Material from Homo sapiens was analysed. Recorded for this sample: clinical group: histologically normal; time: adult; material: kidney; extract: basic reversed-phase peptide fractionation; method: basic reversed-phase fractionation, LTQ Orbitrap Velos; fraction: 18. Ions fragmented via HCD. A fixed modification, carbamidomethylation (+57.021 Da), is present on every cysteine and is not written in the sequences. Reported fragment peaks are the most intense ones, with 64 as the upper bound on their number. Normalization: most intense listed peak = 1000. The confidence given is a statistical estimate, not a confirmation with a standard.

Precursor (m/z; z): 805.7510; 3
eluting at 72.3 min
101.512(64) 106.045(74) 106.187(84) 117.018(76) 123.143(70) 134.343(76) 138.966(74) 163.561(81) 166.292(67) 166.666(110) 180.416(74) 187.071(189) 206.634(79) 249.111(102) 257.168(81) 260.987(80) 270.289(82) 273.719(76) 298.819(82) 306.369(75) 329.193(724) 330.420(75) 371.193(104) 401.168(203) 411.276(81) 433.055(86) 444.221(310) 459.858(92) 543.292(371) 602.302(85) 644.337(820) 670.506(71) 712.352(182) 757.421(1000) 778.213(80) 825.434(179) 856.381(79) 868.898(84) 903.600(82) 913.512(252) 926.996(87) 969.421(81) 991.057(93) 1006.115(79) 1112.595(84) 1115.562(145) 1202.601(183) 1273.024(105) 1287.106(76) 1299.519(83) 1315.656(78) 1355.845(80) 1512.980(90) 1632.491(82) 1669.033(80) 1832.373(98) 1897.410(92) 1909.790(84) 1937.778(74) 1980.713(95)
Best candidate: ADVDPLTITSSLSSDGVLTVN[+0.9840]GPR (99%)
Calculated mass: 2414.2177 Da; Precursor mass error: +5.6 ppm; Bonds covered: 12 of 23; Stretches of unproven order: A1-D2, V3-D4, P5-T7, T9-L12, S14-D15, G16-V17, G22-R24
Ions assigned:
mz,ion
187.071,b2
329.193,y3
401.168,b4
444.221,y4
543.292,y5
644.337,y6
712.352,b7
757.421,y7
825.434,b8
913.512,y9
1115.562,y11
1202.601,y12